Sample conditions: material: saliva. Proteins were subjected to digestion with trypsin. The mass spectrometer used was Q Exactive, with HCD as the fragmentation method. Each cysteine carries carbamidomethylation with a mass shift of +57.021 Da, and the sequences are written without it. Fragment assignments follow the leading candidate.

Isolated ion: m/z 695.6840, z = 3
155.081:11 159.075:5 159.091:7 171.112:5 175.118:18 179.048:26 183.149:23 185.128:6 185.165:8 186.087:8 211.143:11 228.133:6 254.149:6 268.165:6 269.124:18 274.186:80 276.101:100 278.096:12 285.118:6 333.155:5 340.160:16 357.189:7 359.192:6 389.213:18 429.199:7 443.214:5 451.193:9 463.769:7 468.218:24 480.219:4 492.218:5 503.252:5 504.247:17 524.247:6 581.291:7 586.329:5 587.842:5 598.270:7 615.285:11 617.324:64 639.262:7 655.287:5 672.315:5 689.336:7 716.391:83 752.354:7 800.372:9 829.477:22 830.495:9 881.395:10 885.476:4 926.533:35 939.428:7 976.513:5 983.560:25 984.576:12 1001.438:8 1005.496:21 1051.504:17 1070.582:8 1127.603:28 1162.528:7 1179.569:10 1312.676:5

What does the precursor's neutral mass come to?
Applying (m/z − 1.00728) × 3 yields 2084.030 Da.

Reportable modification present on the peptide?
No, none to report.

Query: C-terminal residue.
That is arginine (R).

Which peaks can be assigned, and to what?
[(175.12, "y1 +R"), (274.19, "y2 +V"), (389.21, "y3 +D"), (617.32, "y5 +LD"), (716.39, "y6 +V"), (829.48, "y7 +I"), (926.53, "y8 +P"), (463.77, "y8++"), (1070.58, "y10 +SG"), (1127.60, "y11 +G"), (1312.68, "y13 +GQ"), (159.08, "b2 +SA"), (480.22, "b6-H2O"), (228.13, "a3"), (155.08, "internal PG"), (183.15, "internal PI-CO"), (186.09, "internal NA"), (211.14, "internal PI"), (268.17, "internal GPI"), (269.12, "internal PGN"), (333.16, "internal QFG"), (340.16, "internal APGN"), (443.21, "internal VLDD"), (468.22, "internal PGNAQ"), (615.29, "internal PGNAQF")]

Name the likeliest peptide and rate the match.
1) SAPGNAQFGQGSGPIVLDDVR (99%)

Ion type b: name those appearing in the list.
b2.

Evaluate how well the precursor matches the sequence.
Compared with the calculated m/z (695.6835), the error amounts to +0.7 ppm.